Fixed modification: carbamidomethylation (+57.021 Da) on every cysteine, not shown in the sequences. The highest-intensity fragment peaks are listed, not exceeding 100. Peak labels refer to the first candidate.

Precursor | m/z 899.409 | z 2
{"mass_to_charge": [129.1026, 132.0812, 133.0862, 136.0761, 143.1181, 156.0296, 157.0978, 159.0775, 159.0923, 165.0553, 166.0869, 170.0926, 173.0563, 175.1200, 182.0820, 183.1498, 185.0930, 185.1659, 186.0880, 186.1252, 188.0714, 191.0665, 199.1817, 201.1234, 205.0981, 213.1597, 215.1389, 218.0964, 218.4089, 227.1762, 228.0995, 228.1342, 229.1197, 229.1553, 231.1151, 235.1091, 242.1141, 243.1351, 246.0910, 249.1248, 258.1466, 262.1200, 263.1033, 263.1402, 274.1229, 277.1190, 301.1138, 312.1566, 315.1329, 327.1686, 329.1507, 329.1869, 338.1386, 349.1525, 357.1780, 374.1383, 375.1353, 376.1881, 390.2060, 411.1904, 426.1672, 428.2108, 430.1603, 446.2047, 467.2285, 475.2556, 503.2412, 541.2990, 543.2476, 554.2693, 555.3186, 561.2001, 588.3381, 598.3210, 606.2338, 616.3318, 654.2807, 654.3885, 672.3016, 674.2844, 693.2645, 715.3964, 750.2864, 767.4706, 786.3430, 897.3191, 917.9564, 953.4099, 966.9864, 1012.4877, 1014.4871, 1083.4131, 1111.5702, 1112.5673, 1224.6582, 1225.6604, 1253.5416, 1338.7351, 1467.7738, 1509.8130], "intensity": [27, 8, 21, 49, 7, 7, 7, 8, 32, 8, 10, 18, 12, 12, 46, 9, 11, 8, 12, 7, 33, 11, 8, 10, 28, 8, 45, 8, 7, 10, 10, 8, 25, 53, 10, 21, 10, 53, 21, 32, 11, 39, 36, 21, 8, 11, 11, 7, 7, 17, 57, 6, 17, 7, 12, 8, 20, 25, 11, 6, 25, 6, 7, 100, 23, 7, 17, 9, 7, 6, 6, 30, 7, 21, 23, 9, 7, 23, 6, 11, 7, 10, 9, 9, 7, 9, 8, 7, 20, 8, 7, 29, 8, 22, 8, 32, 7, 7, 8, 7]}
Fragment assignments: 205.0981 [y1 +W] | 262.1200 [y2 +G] | 349.1525 [y3 +S] | 446.2047 [y4 +P] | 606.2338 [y5 +C] | 693.2645 [y6 +S] | 750.2864 [y7 +G] | 897.3191 [y8 +M[+15.9949]] | 1083.4131 [y9 +W] | 159.0775 [b2 +SA] | 503.2412 [b6] | 616.3318 [b7 +I] | 715.3964 [b8 +V] | 228.0995 [b3-H2O] | 428.2108 [b5-H2O] | 598.3210 [b7-H2O] | 475.2556 [a6] | 588.3381 [a7] | 242.1141 [internal PSG] | 258.1466 [internal LSG] | 159.0923 [imm. W]
Peptide matches:
- SASLSGIVWM[+15.9949]GSCPSGW (prob. 99%)
Intensity explained: 24%

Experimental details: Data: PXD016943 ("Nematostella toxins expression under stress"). Sample organism: Nematostella vectensis. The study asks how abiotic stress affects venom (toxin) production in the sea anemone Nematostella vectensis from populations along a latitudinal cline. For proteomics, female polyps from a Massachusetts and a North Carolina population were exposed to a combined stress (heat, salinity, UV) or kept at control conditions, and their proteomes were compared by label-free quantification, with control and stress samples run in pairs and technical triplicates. The sample: material: whole polyps (3 females pooled); strain: North Carolina population; treatment: control (20 °C, normal conditions). Enzymatic digestion was performed using trypsin. Note that the data were acquired on Q Exactive with HCD fragmentation.